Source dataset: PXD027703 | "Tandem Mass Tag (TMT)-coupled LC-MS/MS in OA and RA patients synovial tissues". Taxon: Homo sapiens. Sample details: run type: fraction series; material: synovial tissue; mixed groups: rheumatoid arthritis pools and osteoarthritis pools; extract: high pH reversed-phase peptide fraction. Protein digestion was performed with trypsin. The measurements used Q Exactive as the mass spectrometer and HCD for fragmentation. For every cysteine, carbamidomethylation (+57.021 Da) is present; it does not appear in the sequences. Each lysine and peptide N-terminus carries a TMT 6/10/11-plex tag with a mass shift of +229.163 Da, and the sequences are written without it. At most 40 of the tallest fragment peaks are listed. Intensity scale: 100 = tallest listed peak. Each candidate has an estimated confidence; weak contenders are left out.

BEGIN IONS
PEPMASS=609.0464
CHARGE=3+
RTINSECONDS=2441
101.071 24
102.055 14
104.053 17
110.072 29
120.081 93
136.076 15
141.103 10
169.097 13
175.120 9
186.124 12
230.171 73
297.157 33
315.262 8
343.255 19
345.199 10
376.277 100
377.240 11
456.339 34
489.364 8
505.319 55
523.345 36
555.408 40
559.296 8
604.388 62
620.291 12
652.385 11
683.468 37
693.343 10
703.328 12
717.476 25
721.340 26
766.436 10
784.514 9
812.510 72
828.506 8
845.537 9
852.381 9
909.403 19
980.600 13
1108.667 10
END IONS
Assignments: 101.071 immonium Q; 102.055 immonium E; 141.103 PA-28 internal; 169.097 PA internal; 230.171 intact tag; 297.157 PAQ internal; 315.262 a1; 343.255 b1; 376.277 y1; 456.339 b2; 505.319 y2; 555.408 b3; 604.388 y3; 683.468 b4; 717.476 y4; 784.514 a5; 812.510 b5; 828.506 y5-17; 845.537 y5; 980.600 b7; 1108.667 b8
Candidates, best first: {"LLVQEPAQIVEK": "99%"}
Modified residues: only the fixed ones | Calculated monoisotopic mass: 1824.1126 Da | Error: +2.6 ppm | Intensity explained: 65% | Bond coverage: 10 of 11 | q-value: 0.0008 | From protein: Titin (TTN, Q8WZ42) | Location: 6062-6073 | Species: Homo sapiens | Cleavage: one end was not made by the enzyme